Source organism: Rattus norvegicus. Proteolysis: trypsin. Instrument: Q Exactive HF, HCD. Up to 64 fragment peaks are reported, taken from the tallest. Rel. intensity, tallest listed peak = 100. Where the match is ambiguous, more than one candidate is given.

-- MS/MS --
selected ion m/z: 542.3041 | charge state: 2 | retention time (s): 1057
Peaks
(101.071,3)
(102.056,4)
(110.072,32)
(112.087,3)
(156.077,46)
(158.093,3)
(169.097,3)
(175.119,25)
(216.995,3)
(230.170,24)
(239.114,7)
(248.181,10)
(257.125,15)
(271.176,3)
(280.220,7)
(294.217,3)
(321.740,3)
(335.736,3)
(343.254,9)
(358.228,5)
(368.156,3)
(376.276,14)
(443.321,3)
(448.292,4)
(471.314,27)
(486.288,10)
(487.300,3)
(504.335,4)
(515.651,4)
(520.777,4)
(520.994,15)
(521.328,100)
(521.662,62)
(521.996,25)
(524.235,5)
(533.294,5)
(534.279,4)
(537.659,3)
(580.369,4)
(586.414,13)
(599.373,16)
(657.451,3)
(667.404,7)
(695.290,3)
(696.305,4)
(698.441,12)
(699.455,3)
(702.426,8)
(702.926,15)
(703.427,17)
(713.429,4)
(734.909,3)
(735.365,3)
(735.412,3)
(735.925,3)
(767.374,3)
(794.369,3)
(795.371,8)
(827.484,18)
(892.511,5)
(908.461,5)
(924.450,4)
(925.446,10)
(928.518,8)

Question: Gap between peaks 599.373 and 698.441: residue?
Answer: With a residue mass of 99.068, valine (V) matches the gap of 99.068.

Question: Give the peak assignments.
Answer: 101.071 -> Imm-Q, 102.056 -> Imm-E, 110.072 -> Imm-H, 156.077 -> y1, 230.170 -> whole tag, 239.114 -> y2-18, 257.125 -> y2, 358.228 -> b1, 368.156 -> y3-18, 486.288 -> b2, 533.294 -> precursor-18^2+, 599.373 -> b3, 698.441 -> b4, 827.484 -> b5

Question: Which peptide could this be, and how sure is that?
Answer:
- (tmt)-QQLVETH, 99%

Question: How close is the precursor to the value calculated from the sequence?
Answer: Theoretical m/z 542.3034; mass error +1.2 ppm.

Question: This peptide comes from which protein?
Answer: Amyloid beta precursor like protein 2 (Aplp2, P15943), residues 452 to 458 (other genes whose proteins hold it: 1).

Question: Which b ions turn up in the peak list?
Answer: b1, b2, b3, b4 and b5.